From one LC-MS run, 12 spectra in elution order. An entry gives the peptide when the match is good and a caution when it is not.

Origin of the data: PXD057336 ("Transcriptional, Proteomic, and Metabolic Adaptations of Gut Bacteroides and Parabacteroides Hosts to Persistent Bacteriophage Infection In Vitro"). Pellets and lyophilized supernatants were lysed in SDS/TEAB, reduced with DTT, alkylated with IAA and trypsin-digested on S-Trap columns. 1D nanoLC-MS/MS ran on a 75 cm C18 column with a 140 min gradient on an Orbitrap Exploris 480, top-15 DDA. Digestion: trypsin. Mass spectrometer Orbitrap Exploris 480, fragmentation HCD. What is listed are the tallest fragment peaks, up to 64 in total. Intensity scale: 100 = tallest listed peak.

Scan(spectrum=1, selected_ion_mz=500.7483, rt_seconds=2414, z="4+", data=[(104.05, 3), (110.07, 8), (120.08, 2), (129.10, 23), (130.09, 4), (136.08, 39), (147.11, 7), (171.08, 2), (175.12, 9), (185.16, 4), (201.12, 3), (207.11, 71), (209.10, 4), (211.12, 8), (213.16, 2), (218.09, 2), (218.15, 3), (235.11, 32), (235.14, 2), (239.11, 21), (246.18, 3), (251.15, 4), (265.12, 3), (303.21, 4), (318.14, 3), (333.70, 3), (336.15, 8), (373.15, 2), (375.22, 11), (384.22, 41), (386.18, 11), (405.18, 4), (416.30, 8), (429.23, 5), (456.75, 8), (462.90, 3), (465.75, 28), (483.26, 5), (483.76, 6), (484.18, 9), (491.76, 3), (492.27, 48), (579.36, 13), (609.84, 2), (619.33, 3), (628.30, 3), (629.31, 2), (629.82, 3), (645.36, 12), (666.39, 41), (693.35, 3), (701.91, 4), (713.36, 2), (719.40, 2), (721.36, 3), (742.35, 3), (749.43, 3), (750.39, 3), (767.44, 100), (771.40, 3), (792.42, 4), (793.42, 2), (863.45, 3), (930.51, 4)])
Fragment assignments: 147.11 (y1) | 218.15 (y2) | 619.33 (y6) | 721.36 (y13^2) | 129.10 (y1-H2O) | 130.09 (y1-NH3) | 201.12 (y2-NH3) | 104.05 (M immonium) | 110.07 (H immonium) | 136.08 (Y immonium)
Peptide: AT[Dehydrated]SSMVYSHHAQVSNSIAK - 0.15; else ATS[Dehydrated]SMVYSHHAQVSNSIAK - 0.10; else ATSS[Dehydrated]MVYSHHAQVSNSIAK - 0.10
Precursor neutral mass: 1998.964 Da

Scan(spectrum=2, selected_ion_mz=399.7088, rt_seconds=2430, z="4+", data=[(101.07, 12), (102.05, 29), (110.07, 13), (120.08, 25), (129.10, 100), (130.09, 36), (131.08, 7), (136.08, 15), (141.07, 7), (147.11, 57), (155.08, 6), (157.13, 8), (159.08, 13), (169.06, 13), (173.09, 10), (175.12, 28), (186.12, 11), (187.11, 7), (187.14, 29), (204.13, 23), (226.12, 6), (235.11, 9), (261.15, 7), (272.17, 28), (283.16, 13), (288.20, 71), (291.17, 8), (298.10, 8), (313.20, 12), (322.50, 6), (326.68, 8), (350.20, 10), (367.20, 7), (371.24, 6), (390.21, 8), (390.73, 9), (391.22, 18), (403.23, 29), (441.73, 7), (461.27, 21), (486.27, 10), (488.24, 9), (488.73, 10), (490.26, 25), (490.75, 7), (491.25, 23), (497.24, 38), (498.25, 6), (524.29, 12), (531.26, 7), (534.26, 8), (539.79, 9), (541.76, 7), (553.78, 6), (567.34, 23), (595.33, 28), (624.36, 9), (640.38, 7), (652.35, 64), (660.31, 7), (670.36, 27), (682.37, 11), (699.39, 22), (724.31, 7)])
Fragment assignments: 175.12 (y1) | 288.20 (y2) | 403.23 (y3) | 490.26 (y4) | 497.24 (b9^2) | 553.78 (b10^2) | 169.06 (b2-H2O) | 298.10 (b3-H2O) | 488.24 (b9-H2O^2) | 488.73 (b9-NH3^2) | 102.05 (a1) | 159.08 (a2) | 101.07 (Q immonium)
Peptide: EGEE[Dehydrated]GKRPQLSDLR - 0.15; else EGE[Dehydrated]EGKRPQLSDLR - 0.10; else E[Dehydrated]GEEGKRPQLSDLR - 0.10
Precursor neutral mass: 1594.806 Da

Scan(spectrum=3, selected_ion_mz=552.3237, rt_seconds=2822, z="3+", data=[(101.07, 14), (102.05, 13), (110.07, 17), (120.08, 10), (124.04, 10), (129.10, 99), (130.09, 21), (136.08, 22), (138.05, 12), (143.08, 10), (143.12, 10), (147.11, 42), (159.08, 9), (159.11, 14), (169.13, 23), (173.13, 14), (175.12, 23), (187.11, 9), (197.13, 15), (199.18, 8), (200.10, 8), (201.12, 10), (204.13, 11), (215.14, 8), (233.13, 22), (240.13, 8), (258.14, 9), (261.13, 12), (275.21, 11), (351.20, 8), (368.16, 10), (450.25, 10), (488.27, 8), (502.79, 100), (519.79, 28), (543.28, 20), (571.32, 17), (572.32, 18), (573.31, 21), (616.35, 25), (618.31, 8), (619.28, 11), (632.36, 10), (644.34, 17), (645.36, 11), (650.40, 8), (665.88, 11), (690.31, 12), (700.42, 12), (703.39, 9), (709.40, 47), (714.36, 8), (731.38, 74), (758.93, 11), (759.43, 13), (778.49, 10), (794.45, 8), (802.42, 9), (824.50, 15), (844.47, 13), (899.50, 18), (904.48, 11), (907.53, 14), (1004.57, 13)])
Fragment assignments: 175.12 (y1) | 573.31 (y5) | 644.34 (y6) | 731.38 (y7) | 824.50 (b9) | 714.36 (y7-NH3) | 101.07 (Q immonium)
Peptide: IKQVAVAGGVSANNGLR via the M+1 peak - 0.80
Precursor neutral mass: 1653.949 Da (M+1 peak)

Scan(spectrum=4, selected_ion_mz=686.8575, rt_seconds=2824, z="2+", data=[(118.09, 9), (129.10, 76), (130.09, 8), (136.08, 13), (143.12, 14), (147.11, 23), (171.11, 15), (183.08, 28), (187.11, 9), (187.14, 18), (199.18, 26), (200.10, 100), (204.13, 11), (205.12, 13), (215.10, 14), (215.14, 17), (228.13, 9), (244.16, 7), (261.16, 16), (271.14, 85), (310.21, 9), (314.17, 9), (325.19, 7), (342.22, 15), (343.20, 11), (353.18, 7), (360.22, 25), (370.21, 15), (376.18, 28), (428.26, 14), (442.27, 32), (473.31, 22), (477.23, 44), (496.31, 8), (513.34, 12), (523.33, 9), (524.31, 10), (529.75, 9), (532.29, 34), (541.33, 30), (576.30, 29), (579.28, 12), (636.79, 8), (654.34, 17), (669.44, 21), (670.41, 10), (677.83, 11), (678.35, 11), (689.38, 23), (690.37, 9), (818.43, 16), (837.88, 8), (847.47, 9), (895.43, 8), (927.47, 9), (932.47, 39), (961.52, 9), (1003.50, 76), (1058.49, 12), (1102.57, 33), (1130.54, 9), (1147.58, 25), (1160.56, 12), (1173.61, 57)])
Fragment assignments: 147.11 (y1) | 204.13 (y2) | 261.16 (y3) | 376.18 (y4) | 477.23 (y5) | 576.30 (y6) | 689.38 (y7) | 818.43 (y8) | 932.47 (y9) | 1003.50 (y10) | 1102.57 (y11) | 1173.61 (y12) | 200.10 (b2) | 271.14 (b3) | 370.21 (b4) | 129.10 (y1-H2O) | 130.09 (y1-NH3) | 187.11 (y2-NH3) | 183.08 (b2-NH3) | 353.18 (b4-NH3) | 342.22 (a4) | 678.35 (p-NH3^2) | 143.12 (int(AV-CO)) | 171.11 (int(AV))
Peptide: AQAVANEIVTN[Deamidated]GGK - 0.99
Modified residues: deamidation on N11
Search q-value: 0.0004
Precursor neutral mass: 1371.700 Da

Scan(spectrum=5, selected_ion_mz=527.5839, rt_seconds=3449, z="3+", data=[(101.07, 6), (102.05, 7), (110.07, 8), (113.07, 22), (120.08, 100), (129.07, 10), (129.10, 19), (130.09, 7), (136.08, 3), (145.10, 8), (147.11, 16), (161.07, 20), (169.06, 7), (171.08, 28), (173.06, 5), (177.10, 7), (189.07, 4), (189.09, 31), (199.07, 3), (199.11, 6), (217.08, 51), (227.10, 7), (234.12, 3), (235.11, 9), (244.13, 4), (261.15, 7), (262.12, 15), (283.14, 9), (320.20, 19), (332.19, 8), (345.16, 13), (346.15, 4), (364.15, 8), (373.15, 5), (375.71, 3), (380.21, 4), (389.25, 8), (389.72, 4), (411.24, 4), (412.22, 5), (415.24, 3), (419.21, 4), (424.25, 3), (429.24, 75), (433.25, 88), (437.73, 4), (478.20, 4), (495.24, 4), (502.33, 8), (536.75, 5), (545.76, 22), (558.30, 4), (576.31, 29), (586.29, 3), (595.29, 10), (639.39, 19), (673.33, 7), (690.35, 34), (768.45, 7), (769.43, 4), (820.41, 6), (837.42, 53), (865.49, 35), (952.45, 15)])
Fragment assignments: 147.11 (y1) | 261.15 (y2) | 380.21 (y6^2) | 437.73 (y7^2) | 495.24 (y8^2) | 545.76 (y9^2) | 595.29 (y10^2) | 129.10 (y1-H2O) | 130.09 (y1-NH3) | 244.13 (y2-NH3) | 536.75 (y9-H2O^2) | 586.29 (y10-H2O^2) | 169.06 (b2-H2O) | 373.15 (b4-H2O) | 102.05 (a1) | 262.12 (int(GGF)) | 110.07 (H immonium) | 120.08 (F immonium)
Peptide: EGGFVTDDHTFINK via the M+1 peak - 0.98
Modified residues: none
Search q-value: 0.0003
Precursor neutral mass: 1579.730 Da (M+1 peak)

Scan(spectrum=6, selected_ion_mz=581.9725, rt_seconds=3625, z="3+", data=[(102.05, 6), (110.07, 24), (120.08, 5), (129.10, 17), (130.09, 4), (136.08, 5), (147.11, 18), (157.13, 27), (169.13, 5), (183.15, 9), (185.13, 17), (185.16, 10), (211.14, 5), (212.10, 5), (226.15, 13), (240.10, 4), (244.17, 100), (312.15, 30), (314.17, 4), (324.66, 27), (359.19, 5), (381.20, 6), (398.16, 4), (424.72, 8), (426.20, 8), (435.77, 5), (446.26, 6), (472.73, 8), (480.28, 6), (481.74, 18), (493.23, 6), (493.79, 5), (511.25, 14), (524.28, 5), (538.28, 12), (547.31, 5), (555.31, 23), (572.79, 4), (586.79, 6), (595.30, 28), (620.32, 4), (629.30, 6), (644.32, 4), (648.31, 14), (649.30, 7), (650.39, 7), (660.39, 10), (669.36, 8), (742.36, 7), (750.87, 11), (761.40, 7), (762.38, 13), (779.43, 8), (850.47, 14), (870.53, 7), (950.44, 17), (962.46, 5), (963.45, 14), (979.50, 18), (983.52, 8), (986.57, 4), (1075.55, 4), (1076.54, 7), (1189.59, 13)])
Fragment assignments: 147.11 (y1) | 244.17 (y2) | 359.19 (y3) | 555.31 (y5) | 669.36 (y6) | 983.52 (y9) | 398.16 (b4) | 511.25 (b5) | 648.31 (b6) | 324.66 (b6^2) | 761.40 (b7) | 381.20 (b7^2) | 424.72 (b8^2) | 962.46 (b9) | 481.74 (b9^2) | 1075.55 (b10) | 538.28 (b10^2) | 1189.59 (b11) | 595.30 (b11^2) | 750.87 (b14^2) | 129.10 (y1-H2O) | 130.09 (y1-NH3) | 226.15 (y2-H2O) | 240.10 (b2-H2O) | 472.73 (b9-H2O^2) | 586.79 (b11-NH3^2) | 742.36 (b14-NH3^2) | 620.32 (a6) | 212.10 (int(NP)) | 312.15 (int(PVD)) | 426.20 (int(NPVD)) | 102.05 (E immonium) | 110.07 (H immonium)
Peptide: QEAS[Dehydrated]IHISNLNPVDPK - 0.30; else QE[Dehydrated]ASIHISNLNPVDPK - 0.25; else QE[Dehydrated]ASIHLSNLNPVDPK - 0.25
Precursor neutral mass: 1742.896 Da

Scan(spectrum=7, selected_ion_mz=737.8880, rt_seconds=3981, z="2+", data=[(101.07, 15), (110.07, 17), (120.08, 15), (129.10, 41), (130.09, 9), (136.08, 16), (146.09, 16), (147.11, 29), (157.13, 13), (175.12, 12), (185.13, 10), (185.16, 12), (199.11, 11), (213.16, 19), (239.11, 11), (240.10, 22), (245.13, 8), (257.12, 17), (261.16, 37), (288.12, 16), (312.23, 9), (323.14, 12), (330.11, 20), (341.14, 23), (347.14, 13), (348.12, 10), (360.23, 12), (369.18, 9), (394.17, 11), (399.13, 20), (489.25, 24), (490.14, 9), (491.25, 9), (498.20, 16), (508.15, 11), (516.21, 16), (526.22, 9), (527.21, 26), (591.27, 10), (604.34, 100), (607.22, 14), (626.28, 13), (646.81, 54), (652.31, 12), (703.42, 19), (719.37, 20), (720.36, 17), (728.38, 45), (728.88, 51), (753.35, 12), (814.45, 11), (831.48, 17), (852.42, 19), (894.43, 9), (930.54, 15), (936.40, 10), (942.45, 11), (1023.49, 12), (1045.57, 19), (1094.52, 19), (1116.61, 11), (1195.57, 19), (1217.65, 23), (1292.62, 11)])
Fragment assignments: 147.11 (y1) | 261.16 (y2) | 360.23 (y3) | 604.34 (y5) | 703.42 (y6) | 831.48 (y7) | 930.54 (y8) | 1045.57 (y9) | 1116.61 (y10) | 1217.65 (y11) | 257.12 (b2) | 129.10 (y1-H2O) | 130.09 (y1-NH3) | 814.45 (y7-NH3) | 239.11 (b2-H2O) | 240.10 (b2-NH3) | 341.14 (b3-NH3) | 526.22 (b5-H2O) | 527.21 (b5-NH3) | 626.28 (b6-NH3) | 753.35 (b7-H2O) | 852.42 (b8-H2O) | 101.07 (a1) | 728.38 (p-H2O^2) | 728.88 (p-NH3^2) | 245.13 (int(PF)) | 288.12 (int(TAD)) | 120.08 (F immonium)
Peptide: QQTADVQVPFVNK via the M+1 peak - 0.99
Modified residues: none
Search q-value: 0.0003
Precursor neutral mass: 1473.761 Da (M+1 peak)

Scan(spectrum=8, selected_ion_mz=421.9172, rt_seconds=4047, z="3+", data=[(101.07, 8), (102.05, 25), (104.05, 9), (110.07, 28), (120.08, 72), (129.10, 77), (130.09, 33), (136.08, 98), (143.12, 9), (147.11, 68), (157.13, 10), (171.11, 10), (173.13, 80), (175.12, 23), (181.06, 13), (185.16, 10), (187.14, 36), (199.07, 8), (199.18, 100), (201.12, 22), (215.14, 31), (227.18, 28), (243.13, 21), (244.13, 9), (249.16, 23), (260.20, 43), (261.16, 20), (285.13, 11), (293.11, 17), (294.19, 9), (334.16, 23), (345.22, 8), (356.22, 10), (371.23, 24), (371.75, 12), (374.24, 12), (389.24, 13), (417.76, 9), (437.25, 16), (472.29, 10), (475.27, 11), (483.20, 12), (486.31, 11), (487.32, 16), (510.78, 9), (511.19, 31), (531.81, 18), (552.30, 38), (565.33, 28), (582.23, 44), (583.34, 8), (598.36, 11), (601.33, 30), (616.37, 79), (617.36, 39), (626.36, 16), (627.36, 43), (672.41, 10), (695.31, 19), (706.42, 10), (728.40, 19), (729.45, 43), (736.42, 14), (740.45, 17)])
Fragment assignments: 147.11 (y1) | 706.42 (y6) | 417.76 (y7^2) | 475.27 (y8^2) | 531.81 (y9^2) | 201.12 (b2) | 129.10 (y1-H2O) | 130.09 (y1-NH3) | 173.13 (a2) | 102.05 (E immonium) | 120.08 (F immonium)
Peptide: SLLDKEAIFVK via the M+1 peak - 0.85
Modified residues: none
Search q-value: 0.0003
Precursor neutral mass: 1262.730 Da (M+1 peak)

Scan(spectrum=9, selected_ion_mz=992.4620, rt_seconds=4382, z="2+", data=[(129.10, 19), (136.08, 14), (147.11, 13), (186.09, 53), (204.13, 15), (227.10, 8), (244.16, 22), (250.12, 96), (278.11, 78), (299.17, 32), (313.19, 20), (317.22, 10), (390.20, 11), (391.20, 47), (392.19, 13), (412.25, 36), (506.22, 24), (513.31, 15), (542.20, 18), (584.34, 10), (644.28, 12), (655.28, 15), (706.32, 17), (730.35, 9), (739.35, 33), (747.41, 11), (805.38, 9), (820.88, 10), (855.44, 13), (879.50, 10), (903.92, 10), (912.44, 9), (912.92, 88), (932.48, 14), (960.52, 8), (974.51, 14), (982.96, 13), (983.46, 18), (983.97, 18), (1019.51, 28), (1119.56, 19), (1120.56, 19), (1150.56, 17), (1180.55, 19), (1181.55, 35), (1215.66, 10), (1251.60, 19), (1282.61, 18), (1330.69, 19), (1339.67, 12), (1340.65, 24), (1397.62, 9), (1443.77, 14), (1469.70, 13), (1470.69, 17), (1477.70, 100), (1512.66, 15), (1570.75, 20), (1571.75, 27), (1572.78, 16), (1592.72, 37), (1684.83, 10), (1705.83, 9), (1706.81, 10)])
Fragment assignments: 147.11 (y1) | 244.16 (y2) | 412.25 (y4) | 513.31 (y5) | 584.34 (y6) | 747.41 (y7) | 932.48 (y9) | 1019.51 (y10) | 1150.56 (y11) | 1251.60 (y12) | 1477.70 (y14) | 739.35 (y14^2) | 1592.72 (y15) | 278.11 (b2) | 391.20 (b3) | 506.22 (b4) | 129.10 (y1-H2O) | 730.35 (y14-H2O^2) | 250.12 (a2) | 982.96 (p-H2O^2) | 983.46 (p-NH3^2) | 186.09 (int(NA)) | 227.10 (int(PE)) | 136.08 (Y immonium)
Peptide: NYLDPETMSNAYATPAPK via the M+1 peak - 0.99
Modified residues: none
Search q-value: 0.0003
Precursor neutral mass: 1982.909 Da (M+1 peak)

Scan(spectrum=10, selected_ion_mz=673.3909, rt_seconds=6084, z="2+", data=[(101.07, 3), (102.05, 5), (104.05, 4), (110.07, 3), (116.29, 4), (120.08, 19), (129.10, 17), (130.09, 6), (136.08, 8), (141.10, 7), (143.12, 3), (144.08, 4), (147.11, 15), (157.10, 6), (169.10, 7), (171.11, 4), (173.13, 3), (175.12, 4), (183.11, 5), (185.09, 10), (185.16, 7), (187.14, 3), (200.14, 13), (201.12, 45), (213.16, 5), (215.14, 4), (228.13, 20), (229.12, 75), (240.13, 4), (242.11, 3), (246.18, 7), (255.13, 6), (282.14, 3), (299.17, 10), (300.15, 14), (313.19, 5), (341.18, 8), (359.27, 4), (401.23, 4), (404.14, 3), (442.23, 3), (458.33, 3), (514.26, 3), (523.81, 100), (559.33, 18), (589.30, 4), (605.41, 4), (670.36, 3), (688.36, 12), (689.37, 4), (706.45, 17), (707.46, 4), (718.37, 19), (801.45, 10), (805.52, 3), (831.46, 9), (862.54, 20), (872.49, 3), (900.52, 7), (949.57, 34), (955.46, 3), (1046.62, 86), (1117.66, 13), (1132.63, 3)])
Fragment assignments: 147.11 (y1) | 246.18 (y2) | 359.27 (y3) | 458.33 (y4) | 605.41 (y5) | 706.45 (y6) | 805.52 (y7) | 862.54 (y8) | 949.57 (y9) | 1046.62 (y10) | 523.81 (y10^2) | 1117.66 (y11) | 559.33 (y11^2) | 229.12 (b2) | 300.15 (b3) | 129.10 (y1-H2O) | 130.09 (y1-NH3) | 282.14 (b3-H2O) | 201.12 (a2) | 141.10 (int(AP-CO)) | 157.10 (int(GV)) | 169.10 (int(AP)) | 185.09 (int(PS)) | 185.16 (int(VI-CO)) | 213.16 (int(VI)) | 242.11 (int(PSG)) | 341.18 (int(PSGV)) | 589.30 (int(PSGVTF)) | 120.08 (F immonium)
Peptide: N[Deamidated]LAPSGVTFVIVK - 0.95
Modified residues: deamidation on N1
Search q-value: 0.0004
Protein match: Phosphoserine aminotransferase (serC, A0A412Y0Q8)
Precursor neutral mass: 1344.767 Da

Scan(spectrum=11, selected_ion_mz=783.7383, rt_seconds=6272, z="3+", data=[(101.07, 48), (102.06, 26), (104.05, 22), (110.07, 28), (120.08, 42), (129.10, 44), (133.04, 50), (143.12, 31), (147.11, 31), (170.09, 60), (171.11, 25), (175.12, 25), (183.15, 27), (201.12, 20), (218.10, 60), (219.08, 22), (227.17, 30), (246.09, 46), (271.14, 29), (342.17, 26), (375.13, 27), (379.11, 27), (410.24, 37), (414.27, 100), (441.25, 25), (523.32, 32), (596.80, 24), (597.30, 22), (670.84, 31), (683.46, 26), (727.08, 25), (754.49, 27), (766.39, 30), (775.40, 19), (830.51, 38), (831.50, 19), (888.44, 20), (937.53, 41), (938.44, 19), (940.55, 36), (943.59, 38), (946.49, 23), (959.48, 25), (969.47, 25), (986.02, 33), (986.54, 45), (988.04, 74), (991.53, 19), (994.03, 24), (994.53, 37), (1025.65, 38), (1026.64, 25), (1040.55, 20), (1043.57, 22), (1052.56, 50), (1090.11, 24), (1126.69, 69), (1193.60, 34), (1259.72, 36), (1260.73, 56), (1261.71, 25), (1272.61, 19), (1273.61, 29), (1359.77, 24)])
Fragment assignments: 147.11 (y1) | 1259.72 (y11) | 937.53 (y17^2) | 988.04 (y18^2) | 1052.56 (y19^2) | 246.09 (b2) | 375.13 (b3) | 129.10 (y1-H2O) | 1043.57 (y19-H2O^2) | 218.10 (a2) | 101.07 (Q immonium) | 102.06 (E immonium) | 104.05 (M immonium) | 1260.73 (y11 iso1)
Peptide: NMETGEQ[Deamidated]SLVSAEELIQTLKK - 0.50; else NMETGEQSLVSAEELIQ[Deamidated]TLKK - 0.05
Precursor neutral mass: 2348.193 Da

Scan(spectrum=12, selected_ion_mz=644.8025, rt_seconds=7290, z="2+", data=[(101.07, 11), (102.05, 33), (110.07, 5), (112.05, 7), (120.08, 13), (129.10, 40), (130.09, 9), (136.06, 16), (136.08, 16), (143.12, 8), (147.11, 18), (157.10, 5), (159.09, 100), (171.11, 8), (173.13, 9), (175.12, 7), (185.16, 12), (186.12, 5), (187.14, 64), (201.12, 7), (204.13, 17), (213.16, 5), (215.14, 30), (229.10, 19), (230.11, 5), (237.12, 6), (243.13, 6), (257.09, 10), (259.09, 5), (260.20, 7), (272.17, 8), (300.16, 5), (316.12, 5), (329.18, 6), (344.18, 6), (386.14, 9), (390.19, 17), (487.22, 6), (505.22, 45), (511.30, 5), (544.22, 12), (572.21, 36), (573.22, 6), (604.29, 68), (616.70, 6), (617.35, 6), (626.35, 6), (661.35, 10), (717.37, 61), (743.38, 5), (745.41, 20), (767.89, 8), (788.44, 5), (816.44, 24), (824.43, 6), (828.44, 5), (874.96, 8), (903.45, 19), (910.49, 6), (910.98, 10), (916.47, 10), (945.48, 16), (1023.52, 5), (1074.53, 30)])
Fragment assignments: 147.11 (y1) | 204.13 (y2) | 390.19 (y4) | 505.22 (y5) | 604.29 (y6) | 717.37 (y7) | 903.45 (y8) | 257.09 (b2) | 386.14 (b3) | 572.21 (b4) | 129.10 (y1-H2O) | 130.09 (y1-NH3) | 186.12 (y2-H2O) | 487.22 (y5-H2O) | 229.10 (a2) | 185.16 (int(LV-CO)) | 213.16 (int(LV)) | 215.14 (int(LE-CO)) | 243.13 (int(LE)) | 102.05 (E immonium) | 159.09 (W immonium)
Peptide: C[Pyro-carbamidomethyl]LEWLVDGEGK - 0.40
Precursor neutral mass: 1287.590 Da